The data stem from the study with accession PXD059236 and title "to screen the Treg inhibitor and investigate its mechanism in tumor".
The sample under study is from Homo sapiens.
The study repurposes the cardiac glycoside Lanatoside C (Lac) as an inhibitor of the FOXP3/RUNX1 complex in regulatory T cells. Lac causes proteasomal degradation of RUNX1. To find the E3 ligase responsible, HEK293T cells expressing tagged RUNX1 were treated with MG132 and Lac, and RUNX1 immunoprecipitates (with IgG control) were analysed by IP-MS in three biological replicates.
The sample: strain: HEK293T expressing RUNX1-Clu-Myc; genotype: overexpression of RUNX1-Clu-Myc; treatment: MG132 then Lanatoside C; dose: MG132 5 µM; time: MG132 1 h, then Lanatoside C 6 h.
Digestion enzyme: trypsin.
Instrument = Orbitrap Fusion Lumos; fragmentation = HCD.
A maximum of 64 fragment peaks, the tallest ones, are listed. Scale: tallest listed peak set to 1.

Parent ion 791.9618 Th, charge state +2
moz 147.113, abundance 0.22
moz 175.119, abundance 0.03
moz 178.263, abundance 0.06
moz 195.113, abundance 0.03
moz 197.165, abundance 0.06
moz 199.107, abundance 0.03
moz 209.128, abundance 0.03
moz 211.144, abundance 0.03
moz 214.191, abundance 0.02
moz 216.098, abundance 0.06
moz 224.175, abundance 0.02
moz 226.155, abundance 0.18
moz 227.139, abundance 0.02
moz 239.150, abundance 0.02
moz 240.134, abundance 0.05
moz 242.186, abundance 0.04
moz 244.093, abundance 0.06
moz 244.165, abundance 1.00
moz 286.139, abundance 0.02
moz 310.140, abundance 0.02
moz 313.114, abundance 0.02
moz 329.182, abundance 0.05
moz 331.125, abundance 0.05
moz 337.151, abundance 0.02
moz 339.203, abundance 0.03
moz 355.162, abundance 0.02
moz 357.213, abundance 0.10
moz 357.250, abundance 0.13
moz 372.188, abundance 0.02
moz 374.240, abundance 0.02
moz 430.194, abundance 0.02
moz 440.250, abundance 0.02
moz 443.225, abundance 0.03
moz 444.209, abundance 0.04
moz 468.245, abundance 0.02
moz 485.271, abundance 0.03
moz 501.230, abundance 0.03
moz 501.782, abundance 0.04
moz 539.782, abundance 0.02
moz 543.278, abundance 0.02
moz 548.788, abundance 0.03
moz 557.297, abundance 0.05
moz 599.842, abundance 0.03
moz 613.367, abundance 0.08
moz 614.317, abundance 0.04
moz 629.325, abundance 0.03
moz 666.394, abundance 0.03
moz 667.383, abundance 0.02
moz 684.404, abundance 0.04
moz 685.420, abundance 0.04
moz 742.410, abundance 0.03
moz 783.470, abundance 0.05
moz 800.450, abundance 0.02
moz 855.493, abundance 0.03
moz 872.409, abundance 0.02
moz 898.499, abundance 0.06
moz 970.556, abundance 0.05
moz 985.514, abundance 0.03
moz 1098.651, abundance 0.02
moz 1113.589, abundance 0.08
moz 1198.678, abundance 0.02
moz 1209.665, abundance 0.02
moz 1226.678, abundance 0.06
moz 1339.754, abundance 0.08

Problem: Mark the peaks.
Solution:
147.113,y1 +K
244.165,y2 +P
357.250,y3 +L
685.420,y6 +SQI
800.450,y7 +D
970.556,y9 +AV
1098.651,y10 +K
242.186,b2 +KI
357.213,b3 +D
485.271,b4 +Q
613.367,b5 +K
684.404,b6 +A
783.470,b7 +V
898.499,b8 +D
1113.589,b10 +SQ
557.297,b10²⁺
1226.678,b11 +I
1339.754,b12 +L
226.155,y2-H2O
227.139,y2-NH3
224.175,b2-H2O
339.203,b3-H2O
468.245,b4-NH3
666.394,b6-H2O
667.383,b6-NH3
548.788,b10-NH3²⁺
214.191,a2
1198.678,a11
211.144,LP internal
216.098,SQ internal
244.093,DQ internal
286.139,AVD internal
313.114,DSQ-H2O internal
329.182,SQI internal
331.125,DSQ internal
372.188,DQK internal
430.194,VDSQ internal
443.225,DQKA internal
444.209,DSQI internal

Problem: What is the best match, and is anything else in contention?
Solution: KIDQKAVDSQILPK (confidence 99%)